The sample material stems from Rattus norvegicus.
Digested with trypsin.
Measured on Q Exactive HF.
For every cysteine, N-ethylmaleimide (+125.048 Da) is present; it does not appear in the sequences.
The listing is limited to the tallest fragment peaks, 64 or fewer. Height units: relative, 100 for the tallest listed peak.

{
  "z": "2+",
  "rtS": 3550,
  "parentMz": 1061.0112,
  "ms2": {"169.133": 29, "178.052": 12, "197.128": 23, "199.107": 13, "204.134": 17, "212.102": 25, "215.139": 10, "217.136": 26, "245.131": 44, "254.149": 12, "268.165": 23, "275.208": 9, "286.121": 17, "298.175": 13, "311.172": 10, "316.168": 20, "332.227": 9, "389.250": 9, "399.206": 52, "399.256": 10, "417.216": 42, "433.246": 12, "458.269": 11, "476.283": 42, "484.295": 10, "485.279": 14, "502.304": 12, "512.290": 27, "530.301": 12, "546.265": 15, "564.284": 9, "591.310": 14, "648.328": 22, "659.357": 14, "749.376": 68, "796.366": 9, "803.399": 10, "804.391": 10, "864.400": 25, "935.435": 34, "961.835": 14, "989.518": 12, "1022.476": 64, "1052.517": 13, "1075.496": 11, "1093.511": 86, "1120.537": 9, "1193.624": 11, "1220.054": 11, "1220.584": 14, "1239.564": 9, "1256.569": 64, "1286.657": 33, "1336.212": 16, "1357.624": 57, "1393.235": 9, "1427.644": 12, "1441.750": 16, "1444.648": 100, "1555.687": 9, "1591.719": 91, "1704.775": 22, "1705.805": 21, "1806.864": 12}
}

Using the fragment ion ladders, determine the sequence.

The precursor's neutral mass is 2120.008 Da, given m/z 1061.0112 and charge 2+.

y ladder as read from the C-terminus, with water plus a proton (19.018) as the base:
y2 204.134: +185.116 = possibly G + K
y3 332.227: +128.093 = K
y4 389.250: +57.023 = G
y5 476.283: +87.033 = S
y6 591.310: +115.027 = D
y7 648.328: +57.018 = G
y8 749.376: +101.048 = T
y9 864.400: +115.024 = D
y10 935.435: +71.035 = A
y11 1022.476: +87.041 = S
y12 1093.511: +71.035 = A
y13 1256.569: +163.058 = Y
y14 1357.624: +101.055 = T
y15 1444.648: +87.024 = S
y16 1591.719: +147.071 = F
From the last y ion to the intact peptide (MH+): 529.30 = residues left unassigned

In the b series, reading runs from the N-terminus and begins at a proton (1.007):
b2 245.131: +244.124 = possibly F + P, or L/I + M
b3 316.168: +71.037 = A
b4 417.216: +101.048 = T
b5 530.301: +113.085 = L/I

Together the steps give <244.124>ATLFSTYASADTGDSGK<185.116>, with each open stretch written as its mass. L is written for L/I.

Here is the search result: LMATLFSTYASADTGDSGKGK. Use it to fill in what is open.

LM weighs 244.125, for the gap of 244.124.
GK weighs 185.116, for the gap of 185.116.
Its calculated mass is 2120.010 Da, and the precursor gives 2120.008.

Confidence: 99%
Fragment matches: 197.13 -> int TL-H2O, 204.13 -> y2, 215.14 -> int TL, 217.14 -> a2, 245.13 -> b2, 316.17 -> b3, 332.23 -> y3, 389.25 -> y4, 399.21 -> b4-H2O, 417.22 -> b4, 433.25 -> int ATLF, 458.27 -> y5-H2O, 476.28 -> y5, 502.30 -> a5, 512.29 -> b5-H2O, 530.30 -> b5, 591.31 -> y6, 648.33 -> y7, 659.36 -> b6-H2O, 749.38 -> y8, 796.37 -> y16^2, 864.40 -> y9, 935.44 -> y10, 1022.48 -> y11, 1075.50 -> y12-H2O, 1093.51 -> y12, 1239.56 -> y13-NH3, 1256.57 -> y13, 1357.62 -> y14, 1427.64 -> y15-NH3, 1444.65 -> y15, 1591.72 -> y16